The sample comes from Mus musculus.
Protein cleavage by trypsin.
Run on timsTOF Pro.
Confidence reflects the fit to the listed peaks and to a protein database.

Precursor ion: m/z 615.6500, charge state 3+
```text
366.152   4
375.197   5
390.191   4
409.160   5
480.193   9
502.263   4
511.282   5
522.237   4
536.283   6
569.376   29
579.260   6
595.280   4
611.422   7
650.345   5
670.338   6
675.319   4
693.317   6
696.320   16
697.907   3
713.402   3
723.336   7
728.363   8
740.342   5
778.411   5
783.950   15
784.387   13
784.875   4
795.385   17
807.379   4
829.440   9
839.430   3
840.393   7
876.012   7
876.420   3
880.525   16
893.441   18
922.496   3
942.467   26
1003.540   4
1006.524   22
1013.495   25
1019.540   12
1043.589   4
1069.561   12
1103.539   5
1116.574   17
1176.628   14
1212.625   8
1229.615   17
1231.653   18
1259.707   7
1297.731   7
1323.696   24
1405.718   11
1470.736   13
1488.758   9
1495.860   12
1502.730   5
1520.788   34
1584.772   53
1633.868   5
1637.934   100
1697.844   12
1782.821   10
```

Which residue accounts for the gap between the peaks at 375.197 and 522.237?
The spacing comes out at 147.040. That corresponds to methionine (M) with oxidation, residue mass 147.035.

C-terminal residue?
Residue: lysine (K).

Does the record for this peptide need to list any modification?
Yes, list oxidation on M4 and oxidation on M14.

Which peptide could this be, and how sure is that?
1) FINM(ox)FAVLDELKNM(ox)K, probability 99%

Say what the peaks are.
375.197 -> b3+, 480.193 -> NM(ox)FA internal, 522.237 -> b4+, 536.283 -> y4+, 740.342 -> b6+, 778.411 -> y6+, 829.440 -> y7-CH4SO+, 876.420 -> y7-NH3+, 893.441 -> y7+, 1006.524 -> y8+, 1176.628 -> y10+, 1323.696 -> y11+, 1470.736 -> y12+, 1584.772 -> y13+, 1633.868 -> y14-CH4SO+, 1697.844 -> y14+

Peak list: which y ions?
y4, y6, y7, y8, y10, y11, y12, y13 and y14.